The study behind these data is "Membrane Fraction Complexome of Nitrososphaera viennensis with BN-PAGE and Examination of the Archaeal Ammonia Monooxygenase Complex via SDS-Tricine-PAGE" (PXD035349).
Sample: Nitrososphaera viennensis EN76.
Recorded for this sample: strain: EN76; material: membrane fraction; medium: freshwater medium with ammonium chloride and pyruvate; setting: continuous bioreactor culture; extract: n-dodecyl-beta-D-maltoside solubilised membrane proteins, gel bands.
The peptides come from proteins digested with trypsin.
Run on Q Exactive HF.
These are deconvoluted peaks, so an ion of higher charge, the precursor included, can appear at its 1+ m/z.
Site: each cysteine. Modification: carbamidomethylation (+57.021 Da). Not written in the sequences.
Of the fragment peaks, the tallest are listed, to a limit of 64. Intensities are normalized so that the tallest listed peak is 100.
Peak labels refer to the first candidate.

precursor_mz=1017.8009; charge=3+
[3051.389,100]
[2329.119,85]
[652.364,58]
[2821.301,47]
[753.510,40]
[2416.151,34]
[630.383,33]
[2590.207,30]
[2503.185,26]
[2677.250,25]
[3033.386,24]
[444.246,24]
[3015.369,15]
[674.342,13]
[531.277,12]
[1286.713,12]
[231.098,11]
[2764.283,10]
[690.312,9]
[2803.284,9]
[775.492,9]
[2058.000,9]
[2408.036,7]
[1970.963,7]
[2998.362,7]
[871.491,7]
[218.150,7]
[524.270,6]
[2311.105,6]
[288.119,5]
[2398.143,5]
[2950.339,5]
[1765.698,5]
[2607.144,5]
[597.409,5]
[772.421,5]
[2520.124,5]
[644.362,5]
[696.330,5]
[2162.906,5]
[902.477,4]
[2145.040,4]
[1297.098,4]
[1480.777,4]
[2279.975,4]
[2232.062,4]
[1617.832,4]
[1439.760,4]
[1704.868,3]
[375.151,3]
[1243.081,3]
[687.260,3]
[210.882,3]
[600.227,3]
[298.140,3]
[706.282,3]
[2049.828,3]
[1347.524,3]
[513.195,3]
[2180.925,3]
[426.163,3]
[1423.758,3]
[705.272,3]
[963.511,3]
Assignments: y2+ 218.150, y4+ 444.246, y5+ 531.277, y6+ 644.362, y7+ 772.421, y8+ 871.491, y14+ 1423.758, y15+ 1480.777, y16+ 1617.832, y17+ 1704.868, y19+ 1970.963, y20+ 2058.000, y21+ 2145.040, y22+ 2232.062, y23+ 2329.119, y24+ 2416.151, y25+ 2503.185, y26+ 2590.207, y27+ 2677.250, y28+ 2764.283, y29+ 2821.301, y30+ 2950.339, b2+ 231.098, b3+ 288.119, b4+ 375.151, b14+ 1347.524, b18+ 1765.698, b23+ 2180.925, b24+ 2279.975, b25+ 2408.036, y23-H2O+ 2311.105, y24-H2O+ 2398.143, y25-H2O++ 1243.081, y29-H2O+ 2803.284, b8-H2O+ 705.272, b22-H2O+ 2049.828, b23-H2O+ 2162.906, p+ 3051.389, internal-PEA 298.140
Best hit: TEGSSSSSPSSSHESHGHGGTSIVQLSPEAK - 0.99
Modified residues: none
Chemical formula: C123H195N39O52
Precursor error: -0.1 ppm
Share of listed intensity explained: 66%
From protein: NADH-quinone oxidoreductase subunit M (nuoM, A0A060HPA2)
Position in protein: 118-148
Species: Nitrososphaera viennensis